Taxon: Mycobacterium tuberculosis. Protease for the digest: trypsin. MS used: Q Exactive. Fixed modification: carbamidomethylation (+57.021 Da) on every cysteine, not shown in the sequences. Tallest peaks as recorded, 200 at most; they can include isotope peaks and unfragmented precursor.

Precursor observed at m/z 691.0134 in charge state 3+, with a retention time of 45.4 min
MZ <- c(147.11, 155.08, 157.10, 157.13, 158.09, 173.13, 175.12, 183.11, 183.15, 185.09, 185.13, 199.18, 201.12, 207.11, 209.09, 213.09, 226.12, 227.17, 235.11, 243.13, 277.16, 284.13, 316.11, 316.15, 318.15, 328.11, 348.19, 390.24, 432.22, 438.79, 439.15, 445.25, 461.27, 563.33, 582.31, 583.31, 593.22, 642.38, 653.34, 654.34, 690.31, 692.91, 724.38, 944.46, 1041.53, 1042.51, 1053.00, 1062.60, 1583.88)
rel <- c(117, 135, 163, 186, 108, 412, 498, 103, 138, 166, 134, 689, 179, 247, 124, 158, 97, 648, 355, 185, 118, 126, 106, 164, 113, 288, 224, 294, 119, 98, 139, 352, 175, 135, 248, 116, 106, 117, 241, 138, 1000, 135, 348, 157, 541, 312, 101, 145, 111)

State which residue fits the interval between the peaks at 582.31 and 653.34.
gap=71.03; residue=alanine (A); residue mass=71.04

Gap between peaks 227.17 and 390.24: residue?
The spacing of 163.07 matches tyrosine (Y), whose residue mass is 163.06.

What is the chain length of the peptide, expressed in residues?
Length: 20 residues.

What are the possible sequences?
{"LLYAIEPDDPGYAAHGAAAR": "99%"}

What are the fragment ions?
a(2)+ (199.18), b(2)+ (227.17), y(11)+ (1041.53), y(1)+ (175.12), internal YA (235.11), y(5)+ (445.25), y(8)+ (724.38), b(3)+ (390.24), y(6)+ (582.31), internal YA-CO (207.11), y(7)+ (653.34), internal LYA (348.19), internal AI-CO (157.13), internal IE (243.13), b(4)+ (461.27), internal PD-CO (185.09), internal PD (213.09), y(10)+ (944.46), y(7)+ M+1 (654.34), internal PG (155.08), internal AI (185.13), internal PGY (318.15), y(1)-NH3+ (158.09)